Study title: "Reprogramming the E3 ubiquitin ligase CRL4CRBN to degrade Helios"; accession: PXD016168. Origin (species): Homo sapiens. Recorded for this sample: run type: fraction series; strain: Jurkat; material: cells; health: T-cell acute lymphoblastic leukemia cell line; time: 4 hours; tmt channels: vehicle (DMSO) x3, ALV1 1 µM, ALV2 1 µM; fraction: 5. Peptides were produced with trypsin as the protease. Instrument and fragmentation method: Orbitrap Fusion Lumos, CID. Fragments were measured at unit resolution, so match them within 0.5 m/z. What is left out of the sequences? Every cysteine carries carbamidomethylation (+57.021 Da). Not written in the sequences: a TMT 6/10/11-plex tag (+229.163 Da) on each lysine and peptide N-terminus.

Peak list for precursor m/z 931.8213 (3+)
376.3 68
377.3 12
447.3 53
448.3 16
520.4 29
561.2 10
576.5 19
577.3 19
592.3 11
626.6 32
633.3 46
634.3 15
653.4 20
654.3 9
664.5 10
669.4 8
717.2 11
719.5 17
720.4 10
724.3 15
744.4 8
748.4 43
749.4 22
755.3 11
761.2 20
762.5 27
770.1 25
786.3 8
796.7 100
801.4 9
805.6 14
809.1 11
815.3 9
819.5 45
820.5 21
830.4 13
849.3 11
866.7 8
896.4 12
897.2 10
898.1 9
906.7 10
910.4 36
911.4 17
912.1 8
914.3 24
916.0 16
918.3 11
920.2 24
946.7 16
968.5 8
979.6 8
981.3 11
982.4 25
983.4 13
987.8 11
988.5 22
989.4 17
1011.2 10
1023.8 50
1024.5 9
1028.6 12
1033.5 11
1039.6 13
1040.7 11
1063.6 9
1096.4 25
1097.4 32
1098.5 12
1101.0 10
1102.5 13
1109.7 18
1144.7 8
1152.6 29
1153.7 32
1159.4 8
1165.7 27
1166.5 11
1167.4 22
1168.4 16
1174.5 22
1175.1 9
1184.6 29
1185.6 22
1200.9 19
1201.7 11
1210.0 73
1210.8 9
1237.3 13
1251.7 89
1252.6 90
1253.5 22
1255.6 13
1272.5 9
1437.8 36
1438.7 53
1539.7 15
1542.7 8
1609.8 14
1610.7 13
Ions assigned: y1 376.3; y1 13C 377.3; y2 447.3; y2 13C 448.3; y3 576.5; b10++ 626.6; y4 633.3; y4 13C 634.3; b4 653.4; b4 13C 654.3; b11++ 719.5; y5 748.4; y5 13C 749.4; b12++ 770.1; b13-H2O++ 796.7; y6-H2O 801.4; b13++ 805.6; y6 819.5; y6 13C 820.5; b15++ 906.7; b7 968.5; y7 982.4; y7 13C 983.4; b17++ 1023.8; b8 1039.6; b8 13C 1040.7; y8 1097.4; y8 13C 1098.5; b19++ 1109.7; b9 1152.6; y9 1184.6; y9 13C 1185.6; b21++ 1210.0; b10 1251.7; y10 1255.6; b11 1437.8; y12 1542.7; b13 1609.8; b13 13C 1610.7
Call: PLNVSNNALVWTASDYADGEAK (99%)
Bonds covered: 16 of 21
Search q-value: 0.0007
Protein: E3 SUMO-protein ligase RanBP2 (RANBP2, P49792)
Position in protein: 2995-3016
Protein's organism: Homo sapiens
Stretches of unproven order: P1-V4, S5-N7